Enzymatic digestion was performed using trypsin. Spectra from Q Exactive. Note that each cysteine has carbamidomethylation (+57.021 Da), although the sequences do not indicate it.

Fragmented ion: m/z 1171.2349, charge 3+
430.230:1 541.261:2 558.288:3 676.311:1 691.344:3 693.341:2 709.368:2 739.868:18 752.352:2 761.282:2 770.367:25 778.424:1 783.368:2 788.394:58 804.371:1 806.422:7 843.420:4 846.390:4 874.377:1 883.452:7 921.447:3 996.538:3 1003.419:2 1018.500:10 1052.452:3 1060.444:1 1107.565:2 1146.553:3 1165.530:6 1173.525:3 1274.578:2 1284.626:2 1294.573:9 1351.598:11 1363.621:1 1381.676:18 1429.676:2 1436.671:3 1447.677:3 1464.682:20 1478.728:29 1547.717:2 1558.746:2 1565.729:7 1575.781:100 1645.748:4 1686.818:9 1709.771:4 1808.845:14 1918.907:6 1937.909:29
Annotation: y4 (430.23), y5-NH3 (541.26), y5 (558.29), y12^2 (691.34), internal PPPCQL (693.34), internal PPCQLL (709.37), y13^2 (739.87), y7-H2O (752.35), y7 (770.37), b13^2 (783.37), y14^2 (788.39), y15-H2O^2 (843.42), b15-H2O^2 (846.39), y8 (883.45), y9 (996.54), b8 (1052.45), y10-NH3 (1107.57), b9 (1165.53), y11 (1284.63), b10 (1294.57), b11 (1351.60), y12 (1381.68), b12 (1464.68), y13 (1478.73), b13-H2O (1547.72), y14-NH3 (1558.75), b13 (1565.73), y14 (1575.78), y15-NH3 (1686.82), b15 (1709.77), b16 (1808.85), b17-H2O (1918.91)
Best candidate: KYPWTCTDIEGITSGVQPPPCQLLPDQGPEK
How sure: 99%
Mods: only the fixed ones
Calculated mass: 3510.6799 Da
Error: +0.8 ppm
Bonds covered: 17 of 30
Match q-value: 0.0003
Observed mass: 3510.683 Da